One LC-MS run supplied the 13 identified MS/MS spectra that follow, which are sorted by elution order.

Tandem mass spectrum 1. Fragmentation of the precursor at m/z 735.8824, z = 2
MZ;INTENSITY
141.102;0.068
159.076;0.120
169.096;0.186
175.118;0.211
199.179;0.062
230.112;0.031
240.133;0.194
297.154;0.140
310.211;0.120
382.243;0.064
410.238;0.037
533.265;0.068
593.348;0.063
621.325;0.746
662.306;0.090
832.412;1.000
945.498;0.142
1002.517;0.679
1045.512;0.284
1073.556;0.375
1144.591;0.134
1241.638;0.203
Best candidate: TGAPAAGIGLEAASER
ID confidence: almost certain
Alternative assignments: none close
Modifications: none
Calculated mass: 1469.7474 Da
Backbone bonds with an ion: 10 of 15
Order taken from the database: T1-G2, G9-L10, A12-E15
Fragment assignments: y8 at 832.412, y13²⁺ at 621.325, y10 at 1002.517, y11 at 1073.556, y1 at 175.118, y13 at 1241.638, int. APA at 240.133, int. AP at 169.096, y9 at 945.498, int. GAPA at 297.154, y12 at 1144.591, b2 at 159.076, y6 at 662.306, int. AP-CO at 141.102, y5 at 533.265, int. PAAGI at 410.238, b3 at 230.112

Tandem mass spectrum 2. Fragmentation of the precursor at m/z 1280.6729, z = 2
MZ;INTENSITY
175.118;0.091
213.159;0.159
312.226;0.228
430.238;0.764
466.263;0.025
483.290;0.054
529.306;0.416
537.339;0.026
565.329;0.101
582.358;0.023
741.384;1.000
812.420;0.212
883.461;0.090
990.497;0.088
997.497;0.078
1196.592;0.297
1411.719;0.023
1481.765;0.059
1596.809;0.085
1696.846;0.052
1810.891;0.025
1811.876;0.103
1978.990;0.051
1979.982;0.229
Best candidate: VLVVGNPANTNATIAQNAAPDVPASR
ID confidence: almost certain
Alternative assignments: none close
Modifications: none
Calculated mass: 2559.3405 Da
Backbone bonds with an ion: 14 of 25
Order taken from the database: V1-L2, V4-N6, P7-A8, T10-N11, A12-I14, A15-Q16, P20-D21, P23-S25
Fragment assignments: y7 at 741.384, y4 at 430.238, y5 at 529.306, y12 at 1196.592, b3 at 312.226, y8 at 812.420, b2 at 213.159, b6-NH3 at 565.329, y1 at 175.118, y9 at 883.461, y10 at 997.497, y15 at 1481.765, y17 at 1696.846, y20 at 1978.990, y18 at 1810.891, b6 at 582.358

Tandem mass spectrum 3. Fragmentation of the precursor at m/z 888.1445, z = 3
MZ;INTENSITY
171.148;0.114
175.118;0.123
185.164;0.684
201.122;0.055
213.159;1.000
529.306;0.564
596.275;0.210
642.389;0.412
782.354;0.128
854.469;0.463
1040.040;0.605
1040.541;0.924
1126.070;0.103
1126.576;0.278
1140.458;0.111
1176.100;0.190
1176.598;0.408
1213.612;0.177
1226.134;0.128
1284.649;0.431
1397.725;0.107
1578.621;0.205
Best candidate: VLVTGNPANTNALIASSNAPDIPKER
ID confidence: highly likely
Alternative assignments: none close
Modifications: none
Calculated mass: 2661.4086 Da
Backbone bonds with an ion: 11 of 25
Order taken from the database: V1-L2, T4-N6, P7-L13, S17-A19, P20-D21, P23-E25
Fragment assignments: b2 at 213.159, y20²⁺ M+1 at 1040.541, a2 at 185.164, y20²⁺ at 1040.040, y4 at 529.306, y7 at 854.469, y12 at 1284.649, y5 at 642.389, y23²⁺ M+1 at 1176.598, y10 at 1126.576, y23²⁺ at 1176.100, y11 at 1213.612, y1 at 175.118, y13 at 1397.725, int. VT at 201.122

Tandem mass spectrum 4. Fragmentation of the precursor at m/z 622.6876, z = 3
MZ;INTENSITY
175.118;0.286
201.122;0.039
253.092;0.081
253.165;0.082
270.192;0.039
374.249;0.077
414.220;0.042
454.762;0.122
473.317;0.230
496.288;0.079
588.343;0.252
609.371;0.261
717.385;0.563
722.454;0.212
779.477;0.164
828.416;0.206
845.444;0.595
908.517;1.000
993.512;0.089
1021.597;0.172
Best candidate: LRPEILGEIQEDVAKR
ID confidence: almost certain
Alternative assignments: none close
Modifications: none
Calculated mass: 1865.0371 Da
Backbone bonds with an ion: 12 of 15
Order taken from the database: L1-R2, P3-E4, A14-K15
Fragment assignments: b8 at 908.517, y7 at 845.444, y6 at 717.385, y1 at 175.118, b5 at 609.371, y5 at 588.343, y4 at 473.317, b6 at 722.454, y7-NH3 at 828.416, b9 at 1021.597, b7 at 779.477, b8²⁺ at 454.762, b2-NH3 at 253.165, b4 at 496.288, y3 at 374.249, y7-H2O²⁺ at 414.220, b2 at 270.192

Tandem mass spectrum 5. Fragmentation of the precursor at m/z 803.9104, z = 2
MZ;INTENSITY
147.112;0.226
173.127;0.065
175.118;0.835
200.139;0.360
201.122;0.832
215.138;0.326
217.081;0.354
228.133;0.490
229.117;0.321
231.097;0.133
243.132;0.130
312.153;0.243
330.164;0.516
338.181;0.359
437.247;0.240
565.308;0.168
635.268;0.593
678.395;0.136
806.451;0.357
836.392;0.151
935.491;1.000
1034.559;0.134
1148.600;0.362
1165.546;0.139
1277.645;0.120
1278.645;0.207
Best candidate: DLTENVEQLQVYR
ID confidence: almost certain
Alternative assignments: none close
Modifications: none
Calculated mass: 1605.7999 Da
Backbone bonds with an ion: 11 of 12
Order taken from the database: D1-L2
Fragment assignments: y7 at 935.491, y1 at 175.118, a2 at 201.122, b3 at 330.164, int. QV at 228.133, y9 at 1148.600, int. QV-CO at 200.139, y2 at 338.181, y6 at 806.451, int. LT at 215.138, b2 at 229.117, b3-H2O at 312.153, y3 at 437.247, y4 at 565.308, y5 at 678.395, y8 at 1034.559, int. TE at 231.097, y10 at 1277.645

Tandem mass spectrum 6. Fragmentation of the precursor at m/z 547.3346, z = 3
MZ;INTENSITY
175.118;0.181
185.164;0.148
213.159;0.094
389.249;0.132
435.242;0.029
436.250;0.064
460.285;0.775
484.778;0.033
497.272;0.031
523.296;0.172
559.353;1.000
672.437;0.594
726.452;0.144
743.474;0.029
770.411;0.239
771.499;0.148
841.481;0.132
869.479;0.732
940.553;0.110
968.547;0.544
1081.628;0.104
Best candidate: TSGLRPSAVVLVATIR
ID confidence: almost certain
Alternative assignments: none close
Modifications: none
Calculated mass: 1638.9781 Da
Backbone bonds with an ion: 8 of 15
Order taken from the database: T1-S2, G3-A8, T14-I15
Fragment assignments: y5 at 559.353, y4 at 460.285, b9 at 869.479, y6 at 672.437, b10 at 968.547, b8 at 770.411, y1 at 175.118, y7 at 771.499, int. VL-CO at 185.164, y14²⁺ at 726.452, y3 at 389.249, a9 at 841.481, a10 at 940.553, b11 at 1081.628, int. VL at 213.159, b10²⁺ at 484.778, b9²⁺ at 435.242

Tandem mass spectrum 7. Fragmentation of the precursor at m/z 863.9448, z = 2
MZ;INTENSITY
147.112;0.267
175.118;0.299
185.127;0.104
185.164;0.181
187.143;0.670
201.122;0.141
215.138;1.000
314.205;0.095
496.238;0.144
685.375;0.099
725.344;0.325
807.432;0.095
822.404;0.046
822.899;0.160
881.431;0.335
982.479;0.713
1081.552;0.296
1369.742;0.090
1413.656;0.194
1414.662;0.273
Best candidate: TLVSNMVTGVTQGYEK
ID confidence: highly likely
Alternative assignments: none close
Modifications: none
Calculated mass: 1725.8607 Da
Backbone bonds with an ion: 8 of 15
Order taken from the database: T1-L2, S4-M6, G9-V10, T11-Q12, G13-E15
Fragment assignments: b2 at 215.138, y9 at 982.479, a2 at 187.143, y8 at 881.431, y6 at 725.344, y10 at 1081.552, y13 M+1 at 1414.662, y1 at 147.112, y13 at 1413.656, y4 at 496.238, int. VT at 201.122, b3 at 314.205

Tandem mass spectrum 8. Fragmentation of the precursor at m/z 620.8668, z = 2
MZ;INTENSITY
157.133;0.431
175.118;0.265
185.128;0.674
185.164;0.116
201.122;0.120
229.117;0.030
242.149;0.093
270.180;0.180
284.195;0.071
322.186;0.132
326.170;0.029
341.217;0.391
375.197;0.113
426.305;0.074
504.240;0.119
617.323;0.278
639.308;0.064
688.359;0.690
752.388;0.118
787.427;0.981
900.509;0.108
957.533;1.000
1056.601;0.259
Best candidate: ALVGIVALEAER
ID confidence: almost certain
Alternative assignments: none close
Modifications: none
Calculated mass: 1239.7187 Da
Backbone bonds with an ion: 9 of 11
Order taken from the database: A1-L2, A10-E11
Fragment assignments: y9 at 957.533, y7 at 787.427, y6 at 688.359, b2 at 185.128, a2 at 157.133, b4 at 341.217, y5 at 617.323, y1 at 175.118, y10 at 1056.601, int. LVG at 270.180, y4 at 504.240, y3 at 375.197, y8 at 900.509, b3 at 284.195

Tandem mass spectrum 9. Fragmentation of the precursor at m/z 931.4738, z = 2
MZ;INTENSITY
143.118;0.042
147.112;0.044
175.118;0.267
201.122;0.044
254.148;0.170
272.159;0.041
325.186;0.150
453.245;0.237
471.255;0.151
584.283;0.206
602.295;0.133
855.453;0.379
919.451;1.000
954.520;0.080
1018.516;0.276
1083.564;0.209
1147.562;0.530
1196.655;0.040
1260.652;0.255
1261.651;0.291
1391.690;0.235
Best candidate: GLTAGAMIEVPAASLM[Oxidation]ADK
ID confidence: highly likely
Alternative assignments: none close
Modifications: oxidation on M16
Calculated mass: 1860.9325 Da
Backbone bonds with an ion: 7 of 18
Order taken from the database: G1-T3, A4-A6, P11-D18
Fragment assignments: y9 at 919.451, y11 at 1147.562, y9-CH4SO at 855.453, y12 M+1 at 1261.651, y10 at 1018.516, y12 at 1260.652, b6-H2O at 453.245, y13 at 1391.690, y11-CH4SO at 1083.564, b7-H2O at 584.283, b3-H2O at 254.148, b6 at 471.255, b4-H2O at 325.186, b7 at 602.295, y10-CH4SO at 954.520, int. SL at 201.122, y1 at 147.112, a2 at 143.118, b3 at 272.159, y12-CH4SO at 1196.655

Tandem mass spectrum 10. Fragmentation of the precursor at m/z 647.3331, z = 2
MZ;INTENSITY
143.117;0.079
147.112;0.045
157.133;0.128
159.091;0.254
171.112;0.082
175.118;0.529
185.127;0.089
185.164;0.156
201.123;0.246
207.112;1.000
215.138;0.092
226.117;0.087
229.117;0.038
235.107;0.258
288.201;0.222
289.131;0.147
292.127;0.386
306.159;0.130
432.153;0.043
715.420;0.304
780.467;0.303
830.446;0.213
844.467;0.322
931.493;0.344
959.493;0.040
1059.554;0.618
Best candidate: SFGATDWQILR
ID confidence: almost certain
Alternative assignments: none close
Modifications: none
Calculated mass: 1292.6513 Da
Backbone bonds with an ion: 7 of 10
Order taken from the database: S1-F2, W7-I9
Fragment assignments: a2 at 207.112, y9 at 1059.554, y1 at 175.118, b3 at 292.127, y7 at 931.493, y5 at 715.420, b2 at 235.107, imm W at 159.091, y2 at 288.201, y6 at 830.446

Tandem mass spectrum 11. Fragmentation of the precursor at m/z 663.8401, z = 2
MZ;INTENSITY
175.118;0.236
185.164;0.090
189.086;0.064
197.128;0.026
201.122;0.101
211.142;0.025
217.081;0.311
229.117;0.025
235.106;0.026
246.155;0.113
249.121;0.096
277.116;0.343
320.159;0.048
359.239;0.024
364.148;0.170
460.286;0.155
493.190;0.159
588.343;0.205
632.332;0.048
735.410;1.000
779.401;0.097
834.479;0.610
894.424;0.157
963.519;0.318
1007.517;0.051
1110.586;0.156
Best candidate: TDFEVFQTLAR
ID confidence: almost certain
Alternative assignments: none close
Modifications: none
Calculated mass: 1325.6616 Da
Backbone bonds with an ion: 9 of 10
Order taken from the database: T1-D2
Fragment assignments: y6 at 735.410, y7 at 834.479, int. FE at 277.116, y8 at 963.519, b2 at 217.081, y1 at 175.118, y5 at 588.343, b3 at 364.148, b4 at 493.190, y9 at 1110.586, y4 at 460.286, y2 at 246.155, int. EV-CO at 201.122, int. FE-CO at 249.121, a2 at 189.086, int. EV at 229.117, y3 at 359.239

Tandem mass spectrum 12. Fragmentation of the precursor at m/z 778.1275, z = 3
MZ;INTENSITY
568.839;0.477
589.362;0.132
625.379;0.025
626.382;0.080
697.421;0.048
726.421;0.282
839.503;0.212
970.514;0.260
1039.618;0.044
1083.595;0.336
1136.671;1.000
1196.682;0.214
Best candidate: KAAELLASEGLLPTVLHTSLLR
ID confidence: highly likely
Alternative assignments: none close
Modifications: none
Calculated mass: 2331.3526 Da
Backbone bonds with an ion: 9 of 21
Order taken from the database: K1-L6, S8-G10, T14-V15, T18-R22
Fragment assignments: y10 at 1136.671, y10²⁺ at 568.839, b11 at 1083.595, y6 at 726.421, b10 at 970.514, b12 at 1196.682, y7 at 839.503, y5 at 589.362, b6 at 626.382, b7 at 697.421, y9 at 1039.618, y11²⁺ at 625.379

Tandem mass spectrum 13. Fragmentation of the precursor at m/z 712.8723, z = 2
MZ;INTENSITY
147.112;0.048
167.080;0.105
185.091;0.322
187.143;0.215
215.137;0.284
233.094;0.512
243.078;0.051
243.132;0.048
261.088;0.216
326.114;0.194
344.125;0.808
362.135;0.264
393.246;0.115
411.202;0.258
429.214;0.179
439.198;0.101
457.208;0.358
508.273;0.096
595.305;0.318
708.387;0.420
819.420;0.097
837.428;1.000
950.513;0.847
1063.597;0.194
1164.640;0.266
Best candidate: EMTLIELSDFVK
ID confidence: almost certain
Alternative assignments: none close
Modifications: none
Calculated mass: 1423.7269 Da
Backbone bonds with an ion: 9 of 11
Order taken from the database: E1-M2, F10-V11
Fragment assignments: y7 at 837.428, y8 at 950.513, b3-H2O at 344.125, a2 at 233.094, y6 at 708.387, b4-H2O at 457.208, y5 at 595.305, int. TL at 215.137, y10 at 1164.640, b3 at 362.135, b2 at 261.088, int. TL-CO at 187.143, y9 at 1063.597, y3 at 393.246, y7-H2O at 819.420, y4 at 508.273, b2-H2O at 243.078, int. IE at 243.132, y1 at 147.112

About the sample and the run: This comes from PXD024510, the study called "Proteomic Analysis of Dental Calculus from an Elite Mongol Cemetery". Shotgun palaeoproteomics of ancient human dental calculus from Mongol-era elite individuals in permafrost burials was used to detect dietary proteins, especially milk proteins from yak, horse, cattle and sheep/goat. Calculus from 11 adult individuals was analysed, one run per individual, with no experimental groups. The sample: organism: Homo sapiens; material: dental calculus (archaeological); extract: SP3 protein extraction, trypsin digest. Protease: trypsin.